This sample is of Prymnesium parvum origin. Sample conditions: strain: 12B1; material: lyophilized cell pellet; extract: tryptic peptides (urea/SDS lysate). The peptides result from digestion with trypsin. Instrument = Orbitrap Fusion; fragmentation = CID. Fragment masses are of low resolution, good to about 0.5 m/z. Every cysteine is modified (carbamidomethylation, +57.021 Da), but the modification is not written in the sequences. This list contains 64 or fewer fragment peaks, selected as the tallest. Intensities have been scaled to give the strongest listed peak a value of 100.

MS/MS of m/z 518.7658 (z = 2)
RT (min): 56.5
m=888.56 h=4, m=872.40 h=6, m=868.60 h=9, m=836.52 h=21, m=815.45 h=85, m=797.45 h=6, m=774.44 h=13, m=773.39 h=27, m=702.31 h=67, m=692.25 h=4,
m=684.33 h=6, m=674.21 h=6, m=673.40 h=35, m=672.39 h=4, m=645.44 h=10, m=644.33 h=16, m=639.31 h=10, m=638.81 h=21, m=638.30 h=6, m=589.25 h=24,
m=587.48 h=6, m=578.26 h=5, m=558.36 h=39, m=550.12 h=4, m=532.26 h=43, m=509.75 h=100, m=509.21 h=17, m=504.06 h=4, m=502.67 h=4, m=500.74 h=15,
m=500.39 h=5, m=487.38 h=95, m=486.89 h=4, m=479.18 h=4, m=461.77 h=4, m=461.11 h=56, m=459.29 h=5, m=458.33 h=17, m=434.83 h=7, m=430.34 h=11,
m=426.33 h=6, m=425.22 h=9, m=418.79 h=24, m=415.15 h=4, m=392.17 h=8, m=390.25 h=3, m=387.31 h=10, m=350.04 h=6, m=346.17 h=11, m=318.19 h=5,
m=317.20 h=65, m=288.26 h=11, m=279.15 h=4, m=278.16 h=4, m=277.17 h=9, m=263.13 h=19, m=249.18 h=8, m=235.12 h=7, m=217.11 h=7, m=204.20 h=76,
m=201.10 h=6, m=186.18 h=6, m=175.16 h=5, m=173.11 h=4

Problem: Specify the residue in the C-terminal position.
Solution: It is lysine (K).

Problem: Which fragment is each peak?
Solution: 509.75 is parent-18^2; 487.38 is y(5); 815.45 is b(8)-18; 204.20 is y(2); 702.31 is b(7)-18; 317.20 is y(3); 461.11 is b(4)-18; 532.26 is b(5)-18; 558.36 is y(6); 673.40 is y(7); 418.79 is y(8)^2; 589.25 is b(6)-18; 836.52 is y(8); 430.34 is y(4); 346.17 is b(3)-18; 186.18 is y(2)-18; 674.21 is y(7) isotope; 201.10 is b(2); 872.40 is b(9)-18; 479.18 is b(4); 173.11 is a(2); 550.12 is b(5)

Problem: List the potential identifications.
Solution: EAYDAGLIGK
Estimated confidence: 0.99